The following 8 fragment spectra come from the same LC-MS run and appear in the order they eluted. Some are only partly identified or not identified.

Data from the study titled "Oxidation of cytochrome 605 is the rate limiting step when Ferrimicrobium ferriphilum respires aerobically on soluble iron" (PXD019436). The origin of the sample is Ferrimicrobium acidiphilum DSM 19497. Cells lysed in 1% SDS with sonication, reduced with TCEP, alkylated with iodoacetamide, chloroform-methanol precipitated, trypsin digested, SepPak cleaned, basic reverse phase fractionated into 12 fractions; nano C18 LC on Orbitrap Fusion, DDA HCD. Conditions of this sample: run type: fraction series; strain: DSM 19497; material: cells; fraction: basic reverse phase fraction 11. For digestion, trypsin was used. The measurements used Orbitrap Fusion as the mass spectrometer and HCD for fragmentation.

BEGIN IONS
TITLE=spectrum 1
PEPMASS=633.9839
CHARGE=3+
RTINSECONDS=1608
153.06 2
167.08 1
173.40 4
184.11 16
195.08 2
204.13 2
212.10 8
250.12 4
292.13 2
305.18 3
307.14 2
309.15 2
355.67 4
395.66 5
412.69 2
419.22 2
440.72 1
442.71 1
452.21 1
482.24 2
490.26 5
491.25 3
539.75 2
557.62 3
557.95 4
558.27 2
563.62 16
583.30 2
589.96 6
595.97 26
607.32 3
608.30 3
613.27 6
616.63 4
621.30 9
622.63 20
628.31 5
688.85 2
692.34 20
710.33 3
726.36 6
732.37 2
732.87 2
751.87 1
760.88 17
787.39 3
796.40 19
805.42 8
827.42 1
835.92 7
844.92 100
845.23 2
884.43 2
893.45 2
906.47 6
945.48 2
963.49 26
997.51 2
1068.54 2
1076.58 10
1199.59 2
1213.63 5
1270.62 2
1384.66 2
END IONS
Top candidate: NPPAGSYHLGTIAMANTGK
Reliability: confident, 99%
Precursor mass error: -0.5 ppm | Intensity explained: 77% | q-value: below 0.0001
Interpreted peaks: a(2) at 184.11, b(2)-NH3 at 195.08, y(2) at 204.13, b(2) at 212.10, b(3)-NH3 at 292.13, y(3) at 305.18, b(3) at 309.15, b(8)++ at 412.69, y(4) at 419.22, y(5) at 490.26, b(11)-NH3++ at 539.75, y(17)+++ at 563.62, y(18)+++ at 595.97, y(12)++ at 607.32, PAGSYH internal at 613.27, y(6) at 621.30, prec-NH3+++ at 628.31, y(13)++ at 688.85, y(7) at 692.34, y(14)++ at 732.37, y(14)++ 13C at 732.87, y(15)-H2O++ at 751.87, y(15)++ at 760.88, y(16)-H2O++ at 787.39, y(16)++ at 796.40, y(8) at 805.42, y(17)-H2O++ at 835.92, y(17)++ at 844.92, y(18)++ at 893.45, y(9) at 906.47, y(10)-H2O at 945.48, y(10) at 963.49, y(11) at 1076.58, y(12) at 1213.63

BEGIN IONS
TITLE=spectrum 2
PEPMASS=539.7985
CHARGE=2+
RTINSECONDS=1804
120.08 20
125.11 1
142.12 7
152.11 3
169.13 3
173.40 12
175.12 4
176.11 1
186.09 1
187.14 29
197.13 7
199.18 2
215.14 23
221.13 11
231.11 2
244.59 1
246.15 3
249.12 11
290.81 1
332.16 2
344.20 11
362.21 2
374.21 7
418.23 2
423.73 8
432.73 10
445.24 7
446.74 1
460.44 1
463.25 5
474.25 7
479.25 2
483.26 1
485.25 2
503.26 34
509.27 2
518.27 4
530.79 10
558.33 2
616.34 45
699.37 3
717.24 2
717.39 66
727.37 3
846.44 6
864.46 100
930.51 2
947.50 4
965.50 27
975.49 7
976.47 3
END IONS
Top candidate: LTFTLQ(deam)QAR
Reliability: confident, 98%
Precursor mass error: +0.5 ppm | Intensity explained: 88% | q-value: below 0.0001
Interpreted peaks: imm(F) at 120.08, y(1) at 175.12, a(2) at 187.14, b(2)-H2O at 197.13, b(2) at 215.14, TF-CO internal at 221.13, TF-H2O internal at 231.11, y(2) at 246.15, TF internal at 249.12, b(3)-H2O at 344.20, b(3) at 362.21, y(3) at 374.21, y(7)-H2O++ at 423.73, y(7)++ at 432.73, b(4)-H2O at 445.24, b(4) at 463.25, y(8)-H2O++ at 474.25, y(8)++ at 483.26, y(4) at 503.26, prec-H2O++ at 530.79, b(5)-H2O at 558.33, y(5) at 616.34, y(6)-H2O at 699.37, y(6) at 717.39, y(7)-H2O at 846.44, y(7) at 864.46, y(8)-H2O at 947.50, y(8) at 965.50

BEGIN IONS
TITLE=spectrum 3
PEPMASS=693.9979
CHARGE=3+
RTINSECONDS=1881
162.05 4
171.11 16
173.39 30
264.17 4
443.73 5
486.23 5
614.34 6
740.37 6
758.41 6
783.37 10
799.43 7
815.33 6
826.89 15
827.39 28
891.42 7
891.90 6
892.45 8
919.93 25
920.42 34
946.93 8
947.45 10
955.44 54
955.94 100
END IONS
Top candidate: AVAGESSFNTTTDKYFWR
Reliability: fairly confident, 90%
Precursor mass error: +1.0 ppm | Intensity explained: 75% | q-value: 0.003 | Peptide ends: one end was not made by the enzyme
Interpreted peaks: b(2) at 171.11, y(12)++ at 783.37, y(5) at 799.43, y(13)++ at 826.89, y(13)++ 13C at 827.39, y(14)++ at 891.42, y(15)++ at 919.93, y(15)++ 13C at 920.42, y(16)-NH3++ at 946.93, y(16)++ at 955.44, y(16)++ 13C at 955.94

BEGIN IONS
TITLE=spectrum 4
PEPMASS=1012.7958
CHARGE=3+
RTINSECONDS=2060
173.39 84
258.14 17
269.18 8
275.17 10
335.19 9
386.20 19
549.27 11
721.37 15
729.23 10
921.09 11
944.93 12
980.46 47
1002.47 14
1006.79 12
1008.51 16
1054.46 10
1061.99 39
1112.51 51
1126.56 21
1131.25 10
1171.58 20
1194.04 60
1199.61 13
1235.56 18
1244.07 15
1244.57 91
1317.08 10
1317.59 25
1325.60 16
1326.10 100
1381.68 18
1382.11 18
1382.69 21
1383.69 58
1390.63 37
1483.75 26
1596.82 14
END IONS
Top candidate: SGLQYTYTYATNYSHN(deam)YTSVSEGLTSK
Reliability: tentative, 45%
Alternative assignments: SGLQYTYTYATN(deam)YSHNYTSVSEGLTSK [tentative, 40%]; another sequence or form [doubtful, 15%]
The peaks do not settle the modification site.
Interpreted peaks for the first candidate: b(3) at 258.14, y(3) at 335.19, b(4) at 386.20, b(5) at 549.27, y(7) at 721.37, y(17)++ at 944.93, y(18)++ at 980.46, prec-H2O+++ at 1006.79, y(10) at 1008.51, y(19)++ at 1061.99, y(20)++ at 1112.51, y(11) at 1171.58, y(21)++ at 1194.04, y(22)-H2O++ at 1235.56, y(22)++ at 1244.57, y(23)-H2O++ at 1317.08, y(23)-NH3++ at 1317.59, y(23)++ at 1326.10

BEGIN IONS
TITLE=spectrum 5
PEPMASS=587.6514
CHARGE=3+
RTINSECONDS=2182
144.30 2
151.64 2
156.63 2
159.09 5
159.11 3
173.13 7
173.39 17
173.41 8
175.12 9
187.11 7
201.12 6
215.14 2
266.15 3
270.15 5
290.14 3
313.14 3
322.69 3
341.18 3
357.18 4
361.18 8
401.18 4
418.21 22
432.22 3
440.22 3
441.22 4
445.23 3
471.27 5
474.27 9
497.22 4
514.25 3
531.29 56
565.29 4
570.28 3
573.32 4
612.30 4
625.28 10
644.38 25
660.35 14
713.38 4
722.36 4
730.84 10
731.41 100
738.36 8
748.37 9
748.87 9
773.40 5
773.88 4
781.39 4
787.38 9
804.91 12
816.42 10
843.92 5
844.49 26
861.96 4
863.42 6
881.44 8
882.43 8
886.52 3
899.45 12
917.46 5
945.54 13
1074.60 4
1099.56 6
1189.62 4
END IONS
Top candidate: VSTATLNETISIIQN(deam)R
Reliability: fairly confident, 95%
Precursor mass error: +0.4 ppm | Intensity explained: 60% | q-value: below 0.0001
Interpreted peaks: a(2) at 159.11, IS-CO internal at 173.13, y(1) at 175.12, b(2) at 187.11, IS internal at 201.12, TL internal at 215.14, y(4)++ at 266.15, b(3)-H2O at 270.15, y(2) at 290.14, y(5)++ at 322.69, b(4)-H2O at 341.18, LNE internal at 357.18, y(3)-NH3 at 401.18, y(3) at 418.21, y(4)-NH3 at 514.25, y(4) at 531.29, b(6) at 573.32, y(5) at 644.38, y(6) at 731.41, b(8) at 816.42, y(7) at 844.49, b(9)-H2O at 899.45, b(9) at 917.46, y(8) at 945.54, b(11)-H2O at 1099.56

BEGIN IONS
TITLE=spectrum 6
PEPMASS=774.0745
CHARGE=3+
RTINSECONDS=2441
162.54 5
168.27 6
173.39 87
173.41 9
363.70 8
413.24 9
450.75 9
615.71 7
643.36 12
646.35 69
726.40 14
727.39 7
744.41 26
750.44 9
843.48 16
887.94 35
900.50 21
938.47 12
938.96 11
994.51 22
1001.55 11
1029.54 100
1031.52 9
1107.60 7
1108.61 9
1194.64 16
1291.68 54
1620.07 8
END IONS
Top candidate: RFQ(deam)PITVGEPSIEDTFEILK
Reliability: fairly confident, 85%
Alternative assignments: another sequence or form [doubtful, 15%]
Precursor mass error: +0.8 ppm | Intensity explained: 69% | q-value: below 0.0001
Interpreted peaks: b(6)-H2O++ at 363.70, b(7)-H2O++ at 413.24, b(8)++ at 450.75, b(5) at 643.36, y(11)++ at 646.35, b(6)-H2O at 726.40, b(6)-NH3 at 727.39, b(6) at 744.41, y(6) at 750.44, b(7) at 843.48, b(8) at 900.50, y(8) at 994.51, a(9) at 1001.55, b(9) at 1029.54, y(9) at 1107.60, y(9) 13C at 1108.61, y(10) at 1194.64, y(11) at 1291.68

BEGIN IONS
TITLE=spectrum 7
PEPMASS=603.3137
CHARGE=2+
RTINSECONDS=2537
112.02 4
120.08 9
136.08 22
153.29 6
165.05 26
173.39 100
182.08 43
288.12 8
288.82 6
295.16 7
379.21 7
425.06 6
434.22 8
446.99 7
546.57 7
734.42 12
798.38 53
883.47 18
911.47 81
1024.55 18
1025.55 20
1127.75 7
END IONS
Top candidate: FGLDHLDLIY
Reliability: leaning, 80%
Alternative assignments: another sequence or form [doubtful, 20%]
Interpreted peaks: imm(F) at 120.08, imm(Y) at 136.08, y(1) at 182.08, y(2) at 295.16, b(7) at 798.38, a(8) at 883.47, b(8) at 911.47, b(9) at 1024.55, b(9) 13C at 1025.55

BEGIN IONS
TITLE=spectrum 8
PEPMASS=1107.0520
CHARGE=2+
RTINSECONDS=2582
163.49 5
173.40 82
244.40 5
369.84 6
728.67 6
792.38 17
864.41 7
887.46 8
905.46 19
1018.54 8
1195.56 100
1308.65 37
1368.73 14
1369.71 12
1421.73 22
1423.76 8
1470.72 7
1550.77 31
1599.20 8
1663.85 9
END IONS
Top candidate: VAESYIQ(deam)LLSPFDESSTVAR
Reliability: fairly confident, 90%
Precursor mass error: -0.2 ppm | Intensity explained: 63% | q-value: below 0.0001
Interpreted peaks: b(7) at 792.38, y(8) at 864.41, b(8)-H2O at 887.46, b(8) at 905.46, b(9) at 1018.54, y(11) at 1195.56, y(12) at 1308.65, y(13) at 1421.73, y(14) at 1550.77, y(15) at 1663.85